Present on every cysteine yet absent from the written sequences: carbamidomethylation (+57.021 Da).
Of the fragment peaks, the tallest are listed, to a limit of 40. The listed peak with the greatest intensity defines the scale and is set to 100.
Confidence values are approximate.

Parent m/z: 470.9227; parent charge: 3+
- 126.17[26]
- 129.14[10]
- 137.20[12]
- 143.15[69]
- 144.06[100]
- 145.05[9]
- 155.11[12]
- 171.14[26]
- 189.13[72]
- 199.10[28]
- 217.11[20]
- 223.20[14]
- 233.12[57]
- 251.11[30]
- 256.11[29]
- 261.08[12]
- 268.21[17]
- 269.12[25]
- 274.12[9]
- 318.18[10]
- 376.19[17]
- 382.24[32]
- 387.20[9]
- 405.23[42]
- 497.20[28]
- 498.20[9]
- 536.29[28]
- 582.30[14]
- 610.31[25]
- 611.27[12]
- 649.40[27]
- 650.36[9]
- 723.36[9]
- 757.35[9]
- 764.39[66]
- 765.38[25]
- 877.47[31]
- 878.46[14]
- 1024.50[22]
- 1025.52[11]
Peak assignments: [(155.11, "y1"), (189.13, "a2"), (199.10, "b2-H2O"), (217.11, "b2"), (256.11, "b3-H2O"), (268.21, "y2"), (274.12, "b3"), (387.20, "b4"), (405.23, "y3"), (536.29, "y4"), (649.40, "y5"), (650.36, "y5 iso1"), (764.39, "y6"), (765.38, "y6 iso1"), (877.47, "y7"), (878.46, "y7 iso1"), (1024.50, "y8"), (1025.52, "y8 iso1")]
Putative IDs:
1. DTGIFLDLMHLK(+8), 99%
Molecular formula: C58[13C]6H103N13[15N]2O18S
Calculated monoisotopic mass: 1409.7468 Da
Precursor mass error: -0.4 ppm
Precursor neutral mass: 1409.746 Da
Residues the ladder does not order: D1-T2

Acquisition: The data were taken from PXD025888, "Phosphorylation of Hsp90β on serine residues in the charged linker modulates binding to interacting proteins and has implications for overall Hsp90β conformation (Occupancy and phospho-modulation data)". Origin (species): Homo sapiens. The instrument used was Orbitrap Fusion. Low-resolution MS/MS; allow 0.5 m/z on fragment masses.